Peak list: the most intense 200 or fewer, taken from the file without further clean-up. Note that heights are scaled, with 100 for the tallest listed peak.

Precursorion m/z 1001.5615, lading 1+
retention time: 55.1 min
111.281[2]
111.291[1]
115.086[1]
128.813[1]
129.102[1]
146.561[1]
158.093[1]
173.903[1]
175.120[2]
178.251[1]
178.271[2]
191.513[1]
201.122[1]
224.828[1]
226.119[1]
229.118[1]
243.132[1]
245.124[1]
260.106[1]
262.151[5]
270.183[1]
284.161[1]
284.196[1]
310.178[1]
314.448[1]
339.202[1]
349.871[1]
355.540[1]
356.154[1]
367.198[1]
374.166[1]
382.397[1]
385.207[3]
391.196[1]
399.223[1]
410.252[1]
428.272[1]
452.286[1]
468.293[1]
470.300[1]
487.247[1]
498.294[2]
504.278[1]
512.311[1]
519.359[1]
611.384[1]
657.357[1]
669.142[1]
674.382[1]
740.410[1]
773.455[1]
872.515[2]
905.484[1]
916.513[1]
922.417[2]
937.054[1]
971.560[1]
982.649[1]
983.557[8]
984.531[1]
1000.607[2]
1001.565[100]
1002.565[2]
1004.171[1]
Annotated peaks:
- y1, 175.120
- y2, 262.151
- y3, 391.196
- y4, 504.278
- y6, 674.382
- y7, 773.455
- y8, 872.515
- b2, 229.118
- b4, 385.207
- b5, 498.294
- b6, 611.384
- b7, 740.410
- y4-NH3, 487.247
- y6-NH3, 657.357
- b4-H2O, 367.198
- a2, 201.122
- a5, 470.300
- precursor-H2O, 983.557
- precursor-NH3, 984.531
- precursor, 1001.565
- int IE, 243.132
- int VGI, 270.183
- int GII, 284.196
- precursor isotope, 1002.565
Leading candidate: EVVGIIESR
Posterior probability: 99%
Mods: none
Monoisotopic mass: 1000.5553 Da
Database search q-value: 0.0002
Protein: Nuclear pore complex protein Nup160 (NUP160, Q12769)
Organism: Homo sapiens
Observed mass: 1000.554 Da
Order not shown by the fragments: none

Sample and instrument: Material from Homo sapiens was analysed. Proteolytic digestion was not part of the sample preparation. The peptide ions were fragmented by HCD.